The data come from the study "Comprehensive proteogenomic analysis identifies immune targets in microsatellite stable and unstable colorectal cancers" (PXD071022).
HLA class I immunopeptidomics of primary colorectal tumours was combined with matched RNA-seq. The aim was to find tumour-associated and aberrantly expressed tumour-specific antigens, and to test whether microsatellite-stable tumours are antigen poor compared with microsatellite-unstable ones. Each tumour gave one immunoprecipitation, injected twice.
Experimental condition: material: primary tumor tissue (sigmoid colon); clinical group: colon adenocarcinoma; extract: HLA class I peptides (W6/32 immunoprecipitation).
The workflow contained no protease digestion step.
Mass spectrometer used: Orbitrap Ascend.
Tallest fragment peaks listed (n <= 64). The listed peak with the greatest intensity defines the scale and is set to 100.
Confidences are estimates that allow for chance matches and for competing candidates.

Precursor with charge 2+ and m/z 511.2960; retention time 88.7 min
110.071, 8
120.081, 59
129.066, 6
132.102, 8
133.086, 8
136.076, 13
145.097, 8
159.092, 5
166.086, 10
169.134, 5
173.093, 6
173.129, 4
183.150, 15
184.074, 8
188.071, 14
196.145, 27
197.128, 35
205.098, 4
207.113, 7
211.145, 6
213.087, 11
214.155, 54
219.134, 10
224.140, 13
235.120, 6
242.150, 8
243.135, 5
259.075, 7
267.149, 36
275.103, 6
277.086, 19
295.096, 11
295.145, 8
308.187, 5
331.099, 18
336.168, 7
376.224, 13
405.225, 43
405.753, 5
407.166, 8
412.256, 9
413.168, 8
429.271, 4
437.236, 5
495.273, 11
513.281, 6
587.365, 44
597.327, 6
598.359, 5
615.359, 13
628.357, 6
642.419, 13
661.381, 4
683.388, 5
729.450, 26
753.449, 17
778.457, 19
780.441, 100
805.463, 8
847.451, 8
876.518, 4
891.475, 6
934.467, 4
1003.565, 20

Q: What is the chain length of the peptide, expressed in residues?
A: Number of residues: 9.

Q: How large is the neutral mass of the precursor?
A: 1020.577 Da; that is (m/z − 1.00728) times 2.

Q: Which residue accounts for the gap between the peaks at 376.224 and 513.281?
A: The peaks are 137.057 apart, matching histidine (H) with residue mass 137.059.

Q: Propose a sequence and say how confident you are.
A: QLPAVHPIF
Probability correct: 99%

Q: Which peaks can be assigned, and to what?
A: y1 166.086, y3 376.224, y4 513.281, y6 683.388, y7 780.441, b2 242.150, y4-18 495.273, b2-18 224.140, b6-18 628.357, a2 214.155, internal-PAVH 405.225, internal-PAVHPI 615.359, H immonium 110.071, F immonium 120.081

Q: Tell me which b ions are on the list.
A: b2.

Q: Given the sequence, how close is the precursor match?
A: Since the calculated m/z is 511.2951, the error works out to +1.8 ppm.

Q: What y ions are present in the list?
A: y1, y3, y4, y6 and y7.

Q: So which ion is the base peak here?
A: The ion observed at m/z 780.441 is y7. It represents the last 7 residues (PAVHPIF), charge 1+.